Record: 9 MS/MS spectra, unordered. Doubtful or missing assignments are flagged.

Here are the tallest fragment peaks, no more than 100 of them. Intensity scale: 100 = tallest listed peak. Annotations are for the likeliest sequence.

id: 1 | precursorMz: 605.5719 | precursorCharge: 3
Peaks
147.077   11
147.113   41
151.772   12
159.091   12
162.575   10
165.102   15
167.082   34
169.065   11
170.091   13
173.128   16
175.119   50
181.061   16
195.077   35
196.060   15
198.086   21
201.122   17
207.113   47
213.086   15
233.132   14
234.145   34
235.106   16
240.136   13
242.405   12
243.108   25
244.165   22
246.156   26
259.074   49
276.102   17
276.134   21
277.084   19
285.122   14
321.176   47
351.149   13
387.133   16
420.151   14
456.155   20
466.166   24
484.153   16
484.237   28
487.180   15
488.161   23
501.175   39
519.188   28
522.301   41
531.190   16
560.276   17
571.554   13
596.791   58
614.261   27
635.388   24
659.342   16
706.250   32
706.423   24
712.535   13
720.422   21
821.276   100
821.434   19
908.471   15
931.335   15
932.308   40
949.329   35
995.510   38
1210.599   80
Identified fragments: {"y1": 147.11, "b2-CH4SO": 213.09, "y2": 234.15, "b2-H2O": 259.07, "b2": 277.08, "y3": 321.18, "b3-H2O": 387.13, "y7-H2O++": 466.17, "y4": 484.24, "b4-H2O": 501.18, "b4": 519.19, "b5-H2O": 614.26, "y5": 706.25, "y6": 821.28, "y7-H2O": 931.34, "y7-NH3": 932.31, "y7": 949.33}
First choice: EM(ox)QNLSFQDC(cys)YSSK, 0.90

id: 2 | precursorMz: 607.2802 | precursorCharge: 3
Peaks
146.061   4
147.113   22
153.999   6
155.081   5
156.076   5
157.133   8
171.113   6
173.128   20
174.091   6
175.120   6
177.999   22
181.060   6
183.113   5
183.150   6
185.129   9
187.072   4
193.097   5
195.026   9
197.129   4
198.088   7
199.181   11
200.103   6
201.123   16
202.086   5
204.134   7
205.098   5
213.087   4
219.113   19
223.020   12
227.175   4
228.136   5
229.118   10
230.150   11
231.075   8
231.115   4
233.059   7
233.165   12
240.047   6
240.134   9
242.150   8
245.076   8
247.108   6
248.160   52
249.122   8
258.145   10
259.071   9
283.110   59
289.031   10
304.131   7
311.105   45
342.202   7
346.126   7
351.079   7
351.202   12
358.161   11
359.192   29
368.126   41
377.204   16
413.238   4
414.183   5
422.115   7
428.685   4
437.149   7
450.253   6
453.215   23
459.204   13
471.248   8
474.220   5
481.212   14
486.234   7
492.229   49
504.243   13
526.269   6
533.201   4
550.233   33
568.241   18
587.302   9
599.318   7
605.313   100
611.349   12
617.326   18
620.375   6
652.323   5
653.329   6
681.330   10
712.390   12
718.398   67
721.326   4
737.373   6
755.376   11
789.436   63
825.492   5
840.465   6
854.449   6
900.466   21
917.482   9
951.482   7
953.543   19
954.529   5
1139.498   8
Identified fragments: {"y1": 147.11, "internal-AI-CO": 157.13, "internal-GI": 171.11, "internal-IS-CO": 173.13, "internal-IS-H2O": 183.11, "internal-AI": 185.13, "internal-IL-CO": 199.18, "internal-QA": 200.10, "internal-IS": 201.12, "internal-IL": 227.18, "internal-LD": 229.12, "y2-H2O": 230.15, "internal-GIS-H2O": 240.13, "internal-DE": 245.08, "b2-CH4SO": 247.11, "y2": 248.16, "internal-GIS": 258.15, "a2": 283.11, "b3-CH4SO": 304.13, "b2": 311.11, "internal-ILD": 342.20, "internal-DET": 346.13, "internal-C(cys)Q": 351.08, "internal-LDE": 358.16, "y3-H2O": 359.19, "b3": 368.13, "y3": 377.20, "internal-AILD": 413.24, "internal-C(cys)QA": 422.12, "a4": 453.22, "y4-H2O": 474.22, "b4": 481.21, "y4": 492.23, "b5-CH4SO": 504.24, "b5-H2O": 550.23, "b5": 568.24, "y5-H2O": 587.30, "y5": 605.31, "b6-CH4SO": 617.33, "a6": 653.33, "b6": 681.33, "y6": 718.40, "y13++": 755.38, "y7": 789.44, "y8-NH3": 900.47, "y8": 917.48, "y9": 1139.50}
First choice: M(ox)YGISLC(cys)QAILDETK, 0.90

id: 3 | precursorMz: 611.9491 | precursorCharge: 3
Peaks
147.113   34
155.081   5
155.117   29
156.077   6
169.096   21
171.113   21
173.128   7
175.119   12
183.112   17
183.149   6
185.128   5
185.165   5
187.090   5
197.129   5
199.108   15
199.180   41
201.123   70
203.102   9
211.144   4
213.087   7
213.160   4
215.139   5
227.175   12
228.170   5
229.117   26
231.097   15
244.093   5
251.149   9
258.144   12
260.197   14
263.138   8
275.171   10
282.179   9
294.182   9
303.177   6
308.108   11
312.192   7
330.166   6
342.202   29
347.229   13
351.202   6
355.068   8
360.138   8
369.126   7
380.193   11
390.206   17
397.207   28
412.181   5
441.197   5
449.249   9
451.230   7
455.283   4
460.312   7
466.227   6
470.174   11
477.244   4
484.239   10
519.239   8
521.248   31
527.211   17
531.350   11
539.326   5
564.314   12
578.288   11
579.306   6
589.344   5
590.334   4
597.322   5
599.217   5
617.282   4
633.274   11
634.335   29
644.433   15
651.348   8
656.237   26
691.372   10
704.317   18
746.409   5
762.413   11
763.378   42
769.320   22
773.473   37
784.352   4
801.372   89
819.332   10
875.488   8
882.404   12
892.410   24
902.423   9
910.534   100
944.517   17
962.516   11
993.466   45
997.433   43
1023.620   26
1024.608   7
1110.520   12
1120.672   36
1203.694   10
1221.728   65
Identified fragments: {"y1": 147.11, "y3-NH3++": 187.09, "y2-NH3": 258.14, "y2": 275.17, "a2": 308.11, "y3": 390.21, "y4": 519.24, "b5": 617.28, "y5": 633.27, "y6": 704.32, "y7-NH3": 784.35, "y7": 801.37, "b7": 819.33, "y8": 902.42}
First choice: C(cys)IPALDSLTPANEDQK, 0.75; or none of these, 0.25

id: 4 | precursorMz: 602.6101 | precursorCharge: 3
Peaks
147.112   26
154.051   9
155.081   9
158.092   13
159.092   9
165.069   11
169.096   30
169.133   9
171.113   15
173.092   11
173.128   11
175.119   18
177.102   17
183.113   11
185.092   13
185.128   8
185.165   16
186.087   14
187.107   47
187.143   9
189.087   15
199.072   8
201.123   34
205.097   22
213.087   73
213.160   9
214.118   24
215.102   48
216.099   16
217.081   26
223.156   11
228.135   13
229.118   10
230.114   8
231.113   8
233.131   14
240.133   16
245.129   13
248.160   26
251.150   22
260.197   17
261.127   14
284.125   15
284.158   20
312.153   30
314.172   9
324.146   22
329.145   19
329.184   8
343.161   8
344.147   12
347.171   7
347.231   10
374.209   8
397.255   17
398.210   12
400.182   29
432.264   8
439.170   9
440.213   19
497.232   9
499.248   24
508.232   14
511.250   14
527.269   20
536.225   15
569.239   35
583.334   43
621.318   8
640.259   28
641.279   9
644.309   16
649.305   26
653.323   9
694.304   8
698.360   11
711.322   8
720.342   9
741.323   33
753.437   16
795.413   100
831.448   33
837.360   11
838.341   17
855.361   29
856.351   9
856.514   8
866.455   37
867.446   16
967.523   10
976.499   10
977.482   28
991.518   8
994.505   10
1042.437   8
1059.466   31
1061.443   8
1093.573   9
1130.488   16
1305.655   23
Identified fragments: {"y1": 147.11, "y2": 248.16, "b4": 347.17, "y3": 347.23, "y4": 569.24, "y6": 741.32, "y7-H2O": 837.36, "y7-NH3": 838.34, "y7": 855.36, "y9-NH3": 1042.44, "y9": 1059.47, "y10": 1130.49}
First choice: AAFGLSEAGFNTAC(cys)VTK, 0.40; or none of these, 0.60

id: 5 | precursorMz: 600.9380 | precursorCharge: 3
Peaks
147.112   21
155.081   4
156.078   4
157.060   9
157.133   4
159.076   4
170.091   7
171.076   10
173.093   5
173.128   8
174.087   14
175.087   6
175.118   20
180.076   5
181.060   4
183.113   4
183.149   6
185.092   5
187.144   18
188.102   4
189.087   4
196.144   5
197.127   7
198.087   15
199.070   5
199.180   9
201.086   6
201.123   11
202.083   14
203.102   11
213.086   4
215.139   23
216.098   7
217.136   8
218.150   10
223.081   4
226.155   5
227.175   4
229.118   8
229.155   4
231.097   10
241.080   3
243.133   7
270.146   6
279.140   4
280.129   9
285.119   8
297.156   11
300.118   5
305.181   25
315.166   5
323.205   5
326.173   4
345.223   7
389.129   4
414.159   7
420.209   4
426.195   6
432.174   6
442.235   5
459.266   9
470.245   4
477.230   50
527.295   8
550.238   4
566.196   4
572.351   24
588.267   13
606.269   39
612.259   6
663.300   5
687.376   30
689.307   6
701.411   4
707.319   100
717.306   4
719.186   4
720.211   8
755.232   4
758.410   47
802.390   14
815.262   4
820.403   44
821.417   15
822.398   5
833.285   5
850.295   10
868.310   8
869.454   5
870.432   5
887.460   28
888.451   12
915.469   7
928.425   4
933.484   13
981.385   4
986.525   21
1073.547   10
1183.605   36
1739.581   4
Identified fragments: {"y1": 147.11, "a2": 174.09, "y2-NH3": 201.12, "b2": 202.08, "y2": 218.15, "b3-H2O": 285.12, "y3": 305.18, "internal-EGDS": 389.13, "b4-H2O": 414.16, "y4": 420.21, "b4": 432.17, "y5": 477.23, "internal-C(cys)TLI": 550.24, "internal-EC(cys)TL": 566.20, "y6-H2O": 588.27, "y6": 606.27, "y7-H2O": 689.31, "y7": 707.32, "b6": 755.23, "y8-H2O": 802.39, "y8": 820.40, "b7-H2O": 850.30, "b7": 868.31, "y9-H2O": 915.47, "y9": 933.48, "b8": 981.39}
First choice: NSTEC(cys)TLILTEGDSAK, 0.85; or none of these, 0.15

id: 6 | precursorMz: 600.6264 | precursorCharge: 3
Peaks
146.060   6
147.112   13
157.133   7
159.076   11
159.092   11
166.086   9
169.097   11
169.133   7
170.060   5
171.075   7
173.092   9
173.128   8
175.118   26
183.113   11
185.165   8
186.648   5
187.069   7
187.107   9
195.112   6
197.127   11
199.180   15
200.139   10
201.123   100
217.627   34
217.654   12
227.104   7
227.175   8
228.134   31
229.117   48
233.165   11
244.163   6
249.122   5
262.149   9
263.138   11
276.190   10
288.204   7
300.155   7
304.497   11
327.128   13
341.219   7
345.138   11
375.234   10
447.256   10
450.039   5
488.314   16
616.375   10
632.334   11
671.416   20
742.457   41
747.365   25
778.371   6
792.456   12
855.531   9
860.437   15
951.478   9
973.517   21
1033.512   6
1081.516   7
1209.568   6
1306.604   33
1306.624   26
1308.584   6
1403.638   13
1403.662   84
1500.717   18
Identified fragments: {"y1": 175.12, "a2": 201.12, "b2": 229.12, "y2": 262.15, "b3": 300.16, "y3": 375.23, "y4": 488.31, "y5": 616.38, "y7": 951.48, "y9": 1209.57, "y10": 1306.60, "y11": 1403.66, "y12": 1500.72}
First choice: DIAPPPEEC(cys)LQLLSR, 0.85; or none of these, 0.15

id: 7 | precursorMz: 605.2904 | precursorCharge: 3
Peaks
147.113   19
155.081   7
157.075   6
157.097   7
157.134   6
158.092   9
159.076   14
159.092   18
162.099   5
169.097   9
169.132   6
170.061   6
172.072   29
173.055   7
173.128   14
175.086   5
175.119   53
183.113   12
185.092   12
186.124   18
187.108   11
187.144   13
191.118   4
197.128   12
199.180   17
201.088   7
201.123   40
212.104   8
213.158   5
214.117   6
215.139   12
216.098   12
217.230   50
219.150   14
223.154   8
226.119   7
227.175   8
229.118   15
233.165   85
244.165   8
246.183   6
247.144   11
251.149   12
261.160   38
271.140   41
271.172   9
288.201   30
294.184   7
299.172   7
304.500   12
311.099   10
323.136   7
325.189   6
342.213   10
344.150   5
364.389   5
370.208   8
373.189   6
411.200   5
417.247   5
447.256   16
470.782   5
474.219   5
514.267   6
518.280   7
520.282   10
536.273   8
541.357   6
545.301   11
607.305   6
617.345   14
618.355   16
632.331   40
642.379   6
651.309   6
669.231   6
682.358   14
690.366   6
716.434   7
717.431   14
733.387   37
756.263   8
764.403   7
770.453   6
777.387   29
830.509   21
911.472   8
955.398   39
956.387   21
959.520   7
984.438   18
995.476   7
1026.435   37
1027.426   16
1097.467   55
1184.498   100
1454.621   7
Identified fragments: {"y1-NH3": 158.09, "y1": 175.12, "a2": 233.17, "b2": 261.16, "internal-VGN": 271.14, "y2-NH3": 271.17, "y2": 288.20, "b3-H2O": 342.21, "internal-VGNV": 370.21, "b4": 417.25, "b5-NH3": 514.27, "y4": 545.30, "y5": 632.33, "y6": 733.39, "y7": 955.40, "y8": 1026.44, "y9": 1097.47, "y10": 1184.50, "y13": 1454.62}
First choice: IFVGNVSAAC(cys)TSQELR, 0.90

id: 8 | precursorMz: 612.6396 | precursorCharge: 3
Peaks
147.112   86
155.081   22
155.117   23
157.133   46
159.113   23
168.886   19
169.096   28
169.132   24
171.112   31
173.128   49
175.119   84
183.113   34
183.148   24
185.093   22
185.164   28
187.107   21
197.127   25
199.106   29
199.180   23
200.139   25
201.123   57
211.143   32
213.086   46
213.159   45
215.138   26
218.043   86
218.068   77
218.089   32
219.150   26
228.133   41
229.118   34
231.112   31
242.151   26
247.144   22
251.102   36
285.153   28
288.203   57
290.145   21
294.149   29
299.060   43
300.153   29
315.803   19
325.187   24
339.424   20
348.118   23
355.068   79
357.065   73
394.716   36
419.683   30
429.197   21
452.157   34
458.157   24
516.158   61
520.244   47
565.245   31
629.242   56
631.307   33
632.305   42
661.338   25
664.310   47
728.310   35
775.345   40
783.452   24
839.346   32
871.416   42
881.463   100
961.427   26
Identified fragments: {"y1": 147.11, "a2": 183.15, "b2": 211.14, "y2": 294.15, "y3": 516.16, "y4-CH4SO": 565.25, "y4": 629.24, "y5-CH4SO": 664.31, "y5": 728.31, "y6-NH3": 839.35, "b9": 881.46}
First choice: IPTPLNTSGVQVIC(cys)M(ox)K, 0.40; or none of these, 0.60

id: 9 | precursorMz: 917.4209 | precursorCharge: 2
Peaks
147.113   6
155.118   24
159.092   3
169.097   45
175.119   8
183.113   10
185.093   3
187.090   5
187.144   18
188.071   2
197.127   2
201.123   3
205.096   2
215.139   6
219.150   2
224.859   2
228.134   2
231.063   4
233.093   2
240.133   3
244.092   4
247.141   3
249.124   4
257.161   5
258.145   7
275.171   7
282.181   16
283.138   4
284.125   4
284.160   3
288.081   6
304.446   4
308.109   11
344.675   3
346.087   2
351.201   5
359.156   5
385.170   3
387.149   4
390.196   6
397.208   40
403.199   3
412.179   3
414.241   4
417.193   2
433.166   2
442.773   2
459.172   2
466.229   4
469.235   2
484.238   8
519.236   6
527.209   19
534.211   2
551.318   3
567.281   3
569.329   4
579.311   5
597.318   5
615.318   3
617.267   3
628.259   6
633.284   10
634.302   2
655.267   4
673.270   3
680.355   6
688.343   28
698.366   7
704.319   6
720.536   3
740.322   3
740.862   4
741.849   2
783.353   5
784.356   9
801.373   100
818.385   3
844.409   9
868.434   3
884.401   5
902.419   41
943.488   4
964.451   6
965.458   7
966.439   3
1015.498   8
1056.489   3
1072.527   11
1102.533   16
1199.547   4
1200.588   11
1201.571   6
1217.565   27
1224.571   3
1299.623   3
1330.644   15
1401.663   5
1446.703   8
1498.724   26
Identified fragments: {"y1": 147.11, "internal-PA": 169.10, "internal-SL-H2O": 183.11, "internal-LT-CO": 187.14, "internal-LT-H2O": 197.13, "internal-SL": 201.12, "internal-LT": 215.14, "internal-NE": 244.09, "y2-H2O": 257.16, "y2-NH3": 258.15, "y2": 275.17, "internal-IPA": 282.18, "internal-PAN": 283.14, "a2": 308.11, "y3": 390.20, "internal-PALD": 397.21, "internal-PANE": 412.18, "b3": 433.17, "internal-PALDS": 484.24, "y4": 519.24, "internal-PANED": 527.21, "internal-PALDSL": 597.32, "b5": 617.27, "y5": 633.28, "internal-PANEDQ": 655.27, "y6": 704.32, "y14-H2O++": 740.86, "y7-H2O": 783.35, "y7-NH3": 784.36, "y7": 801.37, "y8-H2O": 884.40, "y8": 902.42, "y9": 1015.50, "y10": 1102.53, "y11-H2O": 1199.55, "b11": 1201.57, "y11": 1217.57, "y12": 1330.64, "y13": 1401.66, "y14": 1498.72}
First choice: C(cys)IPALDSLTPANEDQK, 0.85; or none of these, 0.15

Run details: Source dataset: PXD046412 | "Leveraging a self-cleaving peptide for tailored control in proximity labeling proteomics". Taxon: Homo sapiens. Recorded for this sample: material: cells; extract: streptavidin pull-down of biotinylated proteins. The proteins had been digested by trypsin. Instrument used: Q Exactive HF. Fragment peaks have been charge-reduced to 1+ wherever their charge could be determined.